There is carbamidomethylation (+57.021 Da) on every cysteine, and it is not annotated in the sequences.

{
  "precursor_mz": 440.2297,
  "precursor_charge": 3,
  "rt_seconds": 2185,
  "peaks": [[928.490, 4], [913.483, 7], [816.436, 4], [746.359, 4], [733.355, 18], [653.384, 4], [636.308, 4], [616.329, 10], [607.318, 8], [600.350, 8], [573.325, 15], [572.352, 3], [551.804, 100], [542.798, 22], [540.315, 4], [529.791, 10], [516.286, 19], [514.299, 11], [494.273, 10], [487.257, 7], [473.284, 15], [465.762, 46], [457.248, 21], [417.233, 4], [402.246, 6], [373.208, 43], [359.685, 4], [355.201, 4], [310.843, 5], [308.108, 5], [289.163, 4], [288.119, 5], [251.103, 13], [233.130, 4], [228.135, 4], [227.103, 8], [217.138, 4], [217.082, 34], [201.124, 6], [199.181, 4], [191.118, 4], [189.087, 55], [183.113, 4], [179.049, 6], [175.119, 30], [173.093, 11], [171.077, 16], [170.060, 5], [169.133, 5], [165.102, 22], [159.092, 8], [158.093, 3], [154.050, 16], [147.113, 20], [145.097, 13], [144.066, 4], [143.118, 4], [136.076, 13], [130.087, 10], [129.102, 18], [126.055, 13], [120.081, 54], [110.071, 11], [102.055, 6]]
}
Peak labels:
175.119 y1
514.299 y4
417.233 y6++
465.762 y7++
516.286 y8++
551.804 y9++
616.329 y10++
217.082 b2
288.119 b3
158.093 y1-NH3
816.436 y6-NH3
913.483 y7-NH3
457.248 y7-NH3++
542.798 y9-H2O++
607.318 y10-H2O++
189.087 a2
145.097 AT-CO internal
173.093 AT internal
102.055 E immonium
136.076 Y immonium
Top candidate: SEATPYRPLER (firm)
Theoretical neutral mass: 1317.6677 Da
Mass error: -0.3 ppm
Share of listed intensity explained: 49%
From protein: Transmembrane protein 179B (TMEM179B, Q7Z7N9)
Location: 189-199
Species: Homo sapiens
Observed mass: 1317.667 Da

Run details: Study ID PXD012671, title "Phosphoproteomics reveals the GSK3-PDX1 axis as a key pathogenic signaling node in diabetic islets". Organisms in this study: Homo sapiens and Mus musculus. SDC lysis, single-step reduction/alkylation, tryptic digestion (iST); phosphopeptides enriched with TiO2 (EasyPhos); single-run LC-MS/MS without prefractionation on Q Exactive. Experimental condition: material: pancreatic islets. Protein digestion was performed with trypsin. Recorded with HCD fragmentation (instrument: Q Exactive).